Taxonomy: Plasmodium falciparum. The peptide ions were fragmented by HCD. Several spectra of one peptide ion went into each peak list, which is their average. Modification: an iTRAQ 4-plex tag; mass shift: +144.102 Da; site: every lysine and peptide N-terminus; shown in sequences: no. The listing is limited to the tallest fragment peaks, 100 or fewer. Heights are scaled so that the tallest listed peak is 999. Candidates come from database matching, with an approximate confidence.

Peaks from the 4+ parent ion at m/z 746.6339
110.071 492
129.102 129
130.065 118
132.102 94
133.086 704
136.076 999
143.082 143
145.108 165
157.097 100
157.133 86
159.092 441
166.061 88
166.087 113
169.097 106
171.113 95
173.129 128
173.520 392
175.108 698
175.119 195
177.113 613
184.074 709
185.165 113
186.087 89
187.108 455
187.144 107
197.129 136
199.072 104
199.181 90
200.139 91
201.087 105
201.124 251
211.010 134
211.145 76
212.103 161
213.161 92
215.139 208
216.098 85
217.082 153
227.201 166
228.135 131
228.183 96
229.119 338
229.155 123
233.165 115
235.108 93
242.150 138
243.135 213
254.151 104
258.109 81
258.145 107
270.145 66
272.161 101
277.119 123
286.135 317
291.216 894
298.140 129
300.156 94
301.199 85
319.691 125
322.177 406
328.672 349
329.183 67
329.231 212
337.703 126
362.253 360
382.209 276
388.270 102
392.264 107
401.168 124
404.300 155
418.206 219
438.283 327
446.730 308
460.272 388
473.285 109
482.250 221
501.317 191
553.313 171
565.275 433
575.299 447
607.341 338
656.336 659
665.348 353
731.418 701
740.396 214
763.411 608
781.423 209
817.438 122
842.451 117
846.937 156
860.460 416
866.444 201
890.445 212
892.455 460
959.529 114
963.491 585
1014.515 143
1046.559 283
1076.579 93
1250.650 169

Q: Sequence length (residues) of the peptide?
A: Its length is 27 residues.

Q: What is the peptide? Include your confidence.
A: SADFVVEAIGDDVGTLGFSVEGPSQAK
Estimated confidence: very strong, 99%

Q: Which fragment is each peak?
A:
- intact tag, 145.108
- internal-AIG, 242.150
- internal-GTL-H2O, 254.151
- internal-VGT, 258.145
- internal-GTL, 272.161
- internal-IGD, 286.135
- y1, 291.216
- internal-VEA, 300.156
- internal-GTLG, 329.183
- y5(2+), 337.703
- y2, 362.253
- internal-IGDD, 401.168
- b3, 418.206
- y3-NH3, 473.285
- b4, 565.275
- y6, 731.418
- b6, 763.411
- y7-H2O, 842.451
- y7, 860.460
- b7, 892.455
- y8, 959.529
- b8, 963.491
- y9, 1046.559
- b9, 1076.579
- y11, 1250.650